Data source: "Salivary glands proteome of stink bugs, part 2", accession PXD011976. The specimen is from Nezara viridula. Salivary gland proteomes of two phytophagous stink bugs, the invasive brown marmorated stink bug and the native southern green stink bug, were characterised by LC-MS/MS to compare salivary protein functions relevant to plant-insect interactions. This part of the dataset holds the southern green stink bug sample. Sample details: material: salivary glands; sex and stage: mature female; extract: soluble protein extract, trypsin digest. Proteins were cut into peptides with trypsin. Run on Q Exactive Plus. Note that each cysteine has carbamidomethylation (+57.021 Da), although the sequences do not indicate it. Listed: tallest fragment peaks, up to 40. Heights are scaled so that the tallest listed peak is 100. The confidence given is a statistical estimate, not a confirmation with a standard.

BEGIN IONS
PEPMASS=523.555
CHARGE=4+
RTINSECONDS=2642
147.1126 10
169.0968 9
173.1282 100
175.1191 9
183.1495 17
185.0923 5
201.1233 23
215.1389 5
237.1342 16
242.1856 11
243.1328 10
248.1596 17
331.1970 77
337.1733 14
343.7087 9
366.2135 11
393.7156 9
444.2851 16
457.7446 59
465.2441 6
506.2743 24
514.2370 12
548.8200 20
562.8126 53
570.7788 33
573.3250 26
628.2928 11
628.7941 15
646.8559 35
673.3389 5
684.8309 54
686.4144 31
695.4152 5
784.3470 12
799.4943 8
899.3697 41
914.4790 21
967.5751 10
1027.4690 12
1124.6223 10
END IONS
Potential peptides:
1. HVIDAHIQPIPAILEIPSK 99%
Calculated monoisotopic mass: 2090.1888 Da
Share of listed intensity explained: 54%
Bond coverage: 13 of 18
Source protein: V-type proton ATPase subunit F (NEZAVI_LOCUS10823, A0A9P0HHI2)
Residues whose order the peaks leave open: H1-V2, I3-D4, A5-H6, P11-A12, P17-S18
Fragment assignments: y1 147.1126 | int. PA 169.0968 | int. PS 185.0923 | int. LE-CO 215.1389 | b2 237.1342 | int. LE 243.1328 | y3 331.1970 | b6²⁺ 337.1733 | y6²⁺ 343.7087 | b7²⁺ 393.7156 | y4 444.2851 | b8²⁺ 457.7446 | b4 465.2441 | b9²⁺ 506.2743 | b10²⁺ 562.8126 | y5 573.3250 | b12²⁺ 646.8559 | b6 673.3389 | y6 686.4144 | y7 799.4943 | b8 914.4790 | y9 967.5751 | b10 1124.6223